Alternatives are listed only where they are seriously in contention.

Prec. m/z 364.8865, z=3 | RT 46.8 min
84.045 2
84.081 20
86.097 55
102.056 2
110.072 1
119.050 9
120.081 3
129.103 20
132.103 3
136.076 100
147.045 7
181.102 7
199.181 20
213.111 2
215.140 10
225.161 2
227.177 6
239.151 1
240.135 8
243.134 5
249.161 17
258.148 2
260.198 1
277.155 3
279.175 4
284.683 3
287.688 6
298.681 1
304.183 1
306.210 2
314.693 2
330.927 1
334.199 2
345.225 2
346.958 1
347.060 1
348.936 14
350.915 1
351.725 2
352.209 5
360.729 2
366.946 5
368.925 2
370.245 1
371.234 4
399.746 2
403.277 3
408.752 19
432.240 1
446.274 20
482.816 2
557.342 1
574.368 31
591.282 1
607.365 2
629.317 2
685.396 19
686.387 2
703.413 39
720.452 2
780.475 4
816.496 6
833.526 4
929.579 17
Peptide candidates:
1. YLLEKSRAI (80%)
2. YLLEKTRVA (10%)
Precursor neutral mass: 1091.638 Da
Marked peaks (best match):
84.045 2 E-18 immonium
84.081 20 K-17 immonium
86.097 55 L/I immonium
102.056 2 E immonium
110.072 1 unknown
119.050 9 unknown
120.081 3 unknown
129.103 20 unknown
132.103 3 y1
136.076 100 Y immonium
147.045 7 unknown
181.102 7 unknown
199.181 20 int LL-28
213.111 2 unknown
215.140 10 int LE-28
225.161 2 unknown
227.177 6 int LL
239.151 1 unknown
240.135 8 unknown
243.134 5 int LE
249.161 17 a2
258.148 2 unknown
260.198 1 unknown
277.155 3 b2
279.175 4 y5-17^2
284.683 3 unknown
287.688 6 y5^2
298.681 1 unknown
304.183 1 unknown
306.210 2 unknown
314.693 2 unknown
330.927 1 unknown
334.199 2 unknown
345.225 2 unknown
346.958 1 unknown
347.060 1 unknown
348.936 14 unknown
350.915 1 unknown
351.725 2 unknown
352.209 5 y6^2
360.729 2 unknown
366.946 5 unknown
368.925 2 unknown
370.245 1 unknown
371.234 4 unknown
399.746 2 y7-18^2
403.277 3 unknown
408.752 19 y7^2
432.240 1 unknown
446.274 20 y4
482.816 2 unknown
557.342 1 y5-17
574.368 31 y5
591.282 1 unknown
607.365 2 unknown
629.317 2 unknown
685.396 19 y6-18
686.387 2 y6-17
703.413 39 y6
720.452 2 unknown
780.475 4 unknown
816.496 6 y7
833.526 4 unknown
929.579 17 y8

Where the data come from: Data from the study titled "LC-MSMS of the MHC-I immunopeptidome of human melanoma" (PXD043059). The sample derives from Homo sapiens. Experimental condition: extract: MHC class I immunoprecipitated peptides. These are peptides measured without any protease digest. The data come from orbitrap.